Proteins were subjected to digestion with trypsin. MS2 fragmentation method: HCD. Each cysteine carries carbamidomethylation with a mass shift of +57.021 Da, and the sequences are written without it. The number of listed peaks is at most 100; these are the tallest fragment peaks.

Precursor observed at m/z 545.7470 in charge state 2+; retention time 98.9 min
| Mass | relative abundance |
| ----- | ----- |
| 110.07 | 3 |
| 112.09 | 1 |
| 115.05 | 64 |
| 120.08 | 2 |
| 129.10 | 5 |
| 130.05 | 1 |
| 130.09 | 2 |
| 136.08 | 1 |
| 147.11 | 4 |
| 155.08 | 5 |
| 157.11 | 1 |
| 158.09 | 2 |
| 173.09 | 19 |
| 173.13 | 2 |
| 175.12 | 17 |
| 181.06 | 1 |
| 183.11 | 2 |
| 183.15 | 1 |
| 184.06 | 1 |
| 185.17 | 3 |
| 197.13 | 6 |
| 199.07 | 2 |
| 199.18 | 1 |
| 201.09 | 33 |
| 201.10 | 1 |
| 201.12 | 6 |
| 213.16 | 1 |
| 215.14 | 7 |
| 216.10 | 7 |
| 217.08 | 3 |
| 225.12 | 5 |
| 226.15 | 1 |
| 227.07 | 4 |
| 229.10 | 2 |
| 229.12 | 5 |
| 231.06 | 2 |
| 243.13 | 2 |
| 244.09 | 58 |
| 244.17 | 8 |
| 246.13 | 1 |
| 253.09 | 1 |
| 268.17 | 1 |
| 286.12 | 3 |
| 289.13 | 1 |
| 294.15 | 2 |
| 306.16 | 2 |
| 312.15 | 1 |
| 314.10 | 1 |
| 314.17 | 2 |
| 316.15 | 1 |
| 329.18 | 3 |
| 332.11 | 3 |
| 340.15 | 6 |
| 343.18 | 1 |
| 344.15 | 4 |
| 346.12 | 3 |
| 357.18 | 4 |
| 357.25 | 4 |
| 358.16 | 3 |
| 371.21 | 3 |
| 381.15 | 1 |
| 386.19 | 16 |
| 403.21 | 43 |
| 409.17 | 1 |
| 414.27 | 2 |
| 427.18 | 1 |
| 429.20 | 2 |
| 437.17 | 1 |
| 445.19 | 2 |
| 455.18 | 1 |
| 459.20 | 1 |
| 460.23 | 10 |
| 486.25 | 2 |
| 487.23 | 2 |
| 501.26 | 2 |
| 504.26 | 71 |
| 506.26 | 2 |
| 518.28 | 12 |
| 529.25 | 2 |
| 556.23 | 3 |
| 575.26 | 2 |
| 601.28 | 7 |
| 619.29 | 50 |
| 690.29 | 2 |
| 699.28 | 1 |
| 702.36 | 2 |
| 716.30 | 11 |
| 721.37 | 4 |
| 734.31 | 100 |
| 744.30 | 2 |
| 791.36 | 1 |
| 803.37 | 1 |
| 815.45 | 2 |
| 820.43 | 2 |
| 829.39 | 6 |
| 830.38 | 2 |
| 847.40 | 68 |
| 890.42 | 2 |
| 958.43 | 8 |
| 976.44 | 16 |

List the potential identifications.
[Carbamyl]-AELDDTPMR
Estimated confidence: near certain

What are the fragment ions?
mz,ion
175.12,y1
306.16,y2
403.21,y3
504.26,y4
619.29,y5
734.31,y6
847.40,y7
976.44,y8
115.05,b1
244.09,b2
357.18,b3
157.11,y1-H2O
158.09,y1-NH3
289.13,y2-NH3
386.19,y3-NH3
486.25,y4-H2O
487.23,y4-NH3
601.28,y5-H2O
716.30,y6-H2O
829.39,y7-H2O
830.38,y7-NH3
958.43,y8-H2O
216.10,a2
329.18,a3
199.07,int. DT-H2O
201.10,int. PM-CO
201.12,int. LD-CO
215.14,int. EL-CO
217.08,int. DT
225.12,int. EL-H2O
229.10,int. PM
229.12,int. LD
231.06,int. DD
243.13,int. EL
314.10,int. DDT-H2O
332.11,int. DDT
340.15,int. ELD-H2O
344.15,int. LDD
358.16,int. ELD
445.19,int. LDDT
112.09,imm. R-NH3

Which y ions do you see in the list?
y1, y2, y3, y4, y5, y6, y7 and y8.

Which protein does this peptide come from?
Splicing factor, proline- and glutamine-rich (SFPQ, P23246), residues 350 to 358.